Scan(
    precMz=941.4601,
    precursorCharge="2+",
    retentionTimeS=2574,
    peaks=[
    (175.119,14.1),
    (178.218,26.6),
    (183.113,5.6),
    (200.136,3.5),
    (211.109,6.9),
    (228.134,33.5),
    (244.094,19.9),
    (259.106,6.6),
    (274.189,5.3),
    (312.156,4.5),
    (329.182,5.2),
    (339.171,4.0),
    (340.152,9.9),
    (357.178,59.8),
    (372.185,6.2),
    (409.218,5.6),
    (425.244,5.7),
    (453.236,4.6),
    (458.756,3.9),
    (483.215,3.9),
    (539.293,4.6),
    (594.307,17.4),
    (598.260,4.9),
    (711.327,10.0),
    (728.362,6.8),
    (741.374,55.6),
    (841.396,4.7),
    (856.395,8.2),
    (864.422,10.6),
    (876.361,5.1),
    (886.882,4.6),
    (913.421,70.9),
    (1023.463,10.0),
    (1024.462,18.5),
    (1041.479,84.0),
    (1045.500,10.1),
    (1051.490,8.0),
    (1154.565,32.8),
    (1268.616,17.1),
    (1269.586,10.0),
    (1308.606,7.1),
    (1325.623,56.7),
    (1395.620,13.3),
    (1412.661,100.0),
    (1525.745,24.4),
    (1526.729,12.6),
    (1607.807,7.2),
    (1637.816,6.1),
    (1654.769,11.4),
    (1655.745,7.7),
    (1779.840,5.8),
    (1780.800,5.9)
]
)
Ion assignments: 175.119: y1, 409.218: y3, 594.307: y5, 741.374: y6, 856.395: y7, 913.421: y8, 1041.479: y9, 1154.565: y10, 1268.616: y11, 1325.623: y12, 1412.661: y13, 1525.745: y14, 1654.769: y15, 228.134: b2, 357.178: b3, 728.362: b7, 1023.463: y9-H2O, 1024.462: y9-NH3, 1308.606: y12-NH3, 1395.620: y13-NH3, 211.109: b2-NH3, 339.171: b3-H2O, 340.152: b3-NH3, 453.236: b4-NH3, 539.293: b5-H2O, 711.327: b7-NH3, 200.136: a2, 329.182: a3, 244.094: internal NE, 259.106: internal SGN
Best candidate: INELSGNIQGDFGQSFR (very strong)
PTMs: none
Formula: C81H124N24O28
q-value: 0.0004
Measured neutral mass: 1880.906 Da
Order not shown by the fragments: I1-N2, G13-Q14, S15-F16

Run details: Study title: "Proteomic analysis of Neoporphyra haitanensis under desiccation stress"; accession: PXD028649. The sample comes from Pyropia haitanensis. Experimental condition: material: thalli; treatment: hydrated (control). The digestion used trypsin. The mass spectrometer used was Orbitrap Fusion Lumos, with HCD as the fragmentation method.